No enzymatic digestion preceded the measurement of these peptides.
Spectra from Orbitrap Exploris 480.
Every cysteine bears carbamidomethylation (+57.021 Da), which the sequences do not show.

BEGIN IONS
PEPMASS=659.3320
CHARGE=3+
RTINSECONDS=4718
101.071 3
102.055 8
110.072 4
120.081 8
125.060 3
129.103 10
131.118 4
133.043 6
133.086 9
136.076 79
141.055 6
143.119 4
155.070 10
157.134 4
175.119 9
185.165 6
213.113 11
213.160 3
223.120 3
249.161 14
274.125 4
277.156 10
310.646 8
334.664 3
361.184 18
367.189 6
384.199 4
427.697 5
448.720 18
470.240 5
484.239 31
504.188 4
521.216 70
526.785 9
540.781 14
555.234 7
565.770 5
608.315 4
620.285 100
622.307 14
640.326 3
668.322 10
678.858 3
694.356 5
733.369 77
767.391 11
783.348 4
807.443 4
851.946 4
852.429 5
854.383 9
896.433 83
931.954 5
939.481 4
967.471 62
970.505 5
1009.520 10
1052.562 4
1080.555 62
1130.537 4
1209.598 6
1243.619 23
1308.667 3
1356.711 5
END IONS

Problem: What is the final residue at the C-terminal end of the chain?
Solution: R, arginine.

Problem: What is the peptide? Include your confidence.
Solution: LCGSHLVEALYLVCGER
Estimated probability: 0.99

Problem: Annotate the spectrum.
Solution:
E immonium	102.055
H immonium	110.072
C(cam) immonium	133.043
Y immonium	136.076
y1	175.119
internal LV-CO	185.165
internal LV	213.160
internal LY-CO	249.161
b2	274.125
internal LY	277.156
y5^2+	310.646
b6^2+	334.664
y3	361.184
y6^2+	367.189
b7^2+	384.199
b8^2+	448.720
b9^2+	484.239
y4-NH3	504.188
y4	521.216
b10^2+	540.781
b5	555.234
y5	620.285
b11^2+	622.307
a6	640.326
b6	668.322
b12^2+	678.858
y6	733.369
b7	767.391
b8	896.433
y16^2+	931.954
a9	939.481
b9	967.471
y8	1009.520
a10	1052.562
b10	1080.555
y10	1209.598
b11	1243.619
y11	1308.667
b12	1356.711

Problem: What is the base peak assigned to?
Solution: The identity of the m/z 620.285 peak is y5: the last 5 residues (VCGER), charge 1+.